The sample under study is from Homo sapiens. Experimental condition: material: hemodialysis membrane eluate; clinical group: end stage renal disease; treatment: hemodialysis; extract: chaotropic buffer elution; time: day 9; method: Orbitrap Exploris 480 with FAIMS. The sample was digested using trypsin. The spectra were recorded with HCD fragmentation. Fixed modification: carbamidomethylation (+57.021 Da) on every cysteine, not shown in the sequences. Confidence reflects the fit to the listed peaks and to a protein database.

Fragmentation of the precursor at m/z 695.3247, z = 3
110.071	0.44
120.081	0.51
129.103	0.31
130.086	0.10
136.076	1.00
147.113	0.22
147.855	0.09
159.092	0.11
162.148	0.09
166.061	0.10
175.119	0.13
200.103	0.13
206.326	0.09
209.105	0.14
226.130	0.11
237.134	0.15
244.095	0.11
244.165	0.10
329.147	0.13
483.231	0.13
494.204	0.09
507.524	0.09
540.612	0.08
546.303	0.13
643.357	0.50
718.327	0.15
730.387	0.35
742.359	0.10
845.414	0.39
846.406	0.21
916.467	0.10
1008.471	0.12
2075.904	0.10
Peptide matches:
1. AQELNELDYYDSPSVNAR | 0.90
Calculated mass: 2082.9494 Da | Intensity explained: 45% | Organism: Homo sapiens | Measured neutral mass: 2082.952 Da | Specificity: one end was not made by the enzyme | Residues whose order the peaks leave open: A1-Q2, L4-Y9, S14-A17
Assigned peaks:
136.076  imm(Y)
175.119  y(1)
200.103  b(2)
244.095  int. NE
329.147  b(3)
546.303  y(5)
643.357  y(6)
730.387  y(7)
845.414  y(8)
1008.471  y(9)